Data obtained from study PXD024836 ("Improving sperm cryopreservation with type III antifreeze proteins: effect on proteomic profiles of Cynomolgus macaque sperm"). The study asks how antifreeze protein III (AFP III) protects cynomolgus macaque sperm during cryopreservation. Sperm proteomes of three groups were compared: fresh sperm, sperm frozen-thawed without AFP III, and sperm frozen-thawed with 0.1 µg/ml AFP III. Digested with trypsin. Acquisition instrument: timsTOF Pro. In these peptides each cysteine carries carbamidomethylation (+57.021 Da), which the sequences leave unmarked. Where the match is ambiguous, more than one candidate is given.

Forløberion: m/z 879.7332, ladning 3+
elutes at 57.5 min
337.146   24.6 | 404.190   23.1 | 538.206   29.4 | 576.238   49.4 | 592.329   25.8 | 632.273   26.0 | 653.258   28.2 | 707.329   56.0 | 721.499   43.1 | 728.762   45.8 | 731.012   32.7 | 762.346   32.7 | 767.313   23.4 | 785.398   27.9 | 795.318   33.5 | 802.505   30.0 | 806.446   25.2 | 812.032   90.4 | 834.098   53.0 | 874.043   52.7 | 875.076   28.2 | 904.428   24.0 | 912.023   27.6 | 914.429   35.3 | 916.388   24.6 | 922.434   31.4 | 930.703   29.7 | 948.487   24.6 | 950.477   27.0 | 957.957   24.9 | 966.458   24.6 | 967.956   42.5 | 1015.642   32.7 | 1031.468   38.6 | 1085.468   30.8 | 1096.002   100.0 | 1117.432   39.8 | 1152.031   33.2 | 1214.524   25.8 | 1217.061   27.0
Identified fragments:
| m/z | ion |
|---|---|
| 707.329 | y12++ |
| 922.434 | y16++ |
| 1031.468 | y18++ |
| 1217.061 | y21++ |
| 576.238 | b5 |
| 874.043 | p-NH3+++ |
Leading candidate: GFDQQMSSMVIEHMASHGTQFLR
Conf.: 60%